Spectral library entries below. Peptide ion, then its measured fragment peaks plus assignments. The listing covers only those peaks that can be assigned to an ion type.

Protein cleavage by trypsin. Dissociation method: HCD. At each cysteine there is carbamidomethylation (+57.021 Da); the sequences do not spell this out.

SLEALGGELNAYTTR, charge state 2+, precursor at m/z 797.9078
173.128	29	a2
175.118	9	y1
183.112	2	b2-H2O
201.087	9	int EA
201.123	29	b2
228.134	3	int LN
243.134	1	int LE
244.094	3	int GGE
296.161	2	int LEA-H2O
312.156	3	b3-H2O
314.171	3	int LEA
330.165	25	b3
377.213	6	y3
383.194	11	b4-H2O
401.203	21	b4
540.278	9	y4
725.357	14	y6
838.442	19	y7
967.485	7	y8
1007.477	2	y9-NH3
1024.497	27	y9
1064.512	3	y10-NH3
1081.525	100	y10
1194.615	27	y11
1265.637	14	y12
Probability correct: 99%

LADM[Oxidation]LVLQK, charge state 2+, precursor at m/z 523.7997
147.113	87	y1
157.134	100	a2
185.128	53	b2
257.162	10	y2-H2O
275.171	15	y2
376.155	23	int DM[Oxidation]L
388.253	86	y3
447.191	17	b4
475.220	25	int DM[Oxidation]LV
487.326	42	y4
600.406	15	y5
747.446	19	y6
798.472	47	y7-CH4SO
862.471	42	y7
869.509	41	y8-CH4SO
933.506	23	y8
Probability correct: 99%

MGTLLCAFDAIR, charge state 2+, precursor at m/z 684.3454
159.076	3	int GT
175.119	14	y1
187.144	8	int TL-CO
189.069	11	b2
199.180	4	int LL-CO
215.139	5	int TL
227.175	2	int LL
232.075	1	int CA
254.150	11	int GTL-H2O
262.122	4	a3
271.176	2	y2-NH3
272.106	23	b3-H2O
272.159	6	int GTL
274.122	3	int LC
288.203	3	y2
290.117	33	b3
334.139	1	int AFD
345.159	1	int LCA
359.240	24	y3
375.206	9	a4
385.192	9	b4-H2O
385.244	3	int GTLL
403.201	6	b4
426.704	1	y7 2+
474.264	8	y4
488.292	4	a5
498.277	2	b5-H2O
516.288	3	b5
621.335	15	y5
692.372	37	y6
835.378	7	y7-NH3
852.403	100	y7
965.486	71	y8
1078.576	18	y9
1179.620	4	y10
1236.643	8	y11
Probability correct: 99%

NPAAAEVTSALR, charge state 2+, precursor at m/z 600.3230
141.102	4	int PA-CO
143.081	2	int AA
169.097	11	int PA
175.119	14	y1
184.108	9	a2
195.076	23	b2-NH3
212.103	58	b2
240.134	16	int PAA
265.129	17	b3-H2O
266.113	39	b3-NH3
271.178	2	y2-NH3
272.124	2	int AAE
283.140	29	b3
311.171	6	int PAAA
336.169	1	b4-H2O
337.149	15	b4-NH3
354.177	15	b4
408.189	5	b5-NH3
425.214	6	b5
440.217	2	int PAAAE
446.274	9	y4
537.234	2	b6-NH3
543.302	3	y11 2+
547.319	33	y5
646.388	43	y6
757.419	5	y7-H2O
775.429	51	y7
828.461	7	y8-H2O
846.467	91	y8
899.490	3	y9-H2O
917.505	100	y9
971.516	2	y10-NH3
988.540	37	y10
Probability correct: 99%

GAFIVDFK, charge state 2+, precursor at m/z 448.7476
147.113	21	y1
185.165	7	int IV-CO
191.117	5	int AF-CO
213.159	5	int IV
215.102	5	int VD
219.112	1	int AF
233.165	57	int FI-CO
235.107	3	int DF-CO
261.159	19	int FI
263.102	1	int DF
276.134	20	b3
276.170	9	y2-H2O
294.181	100	y2
328.186	17	int IVD
361.225	3	a4
362.171	3	int VDF
389.217	1	b4
391.197	4	y3-H2O
409.208	35	y3
475.255	8	int FIVD
490.265	4	y4-H2O
508.276	74	y4
621.360	48	y5
768.428	19	y6
Probability correct: 99%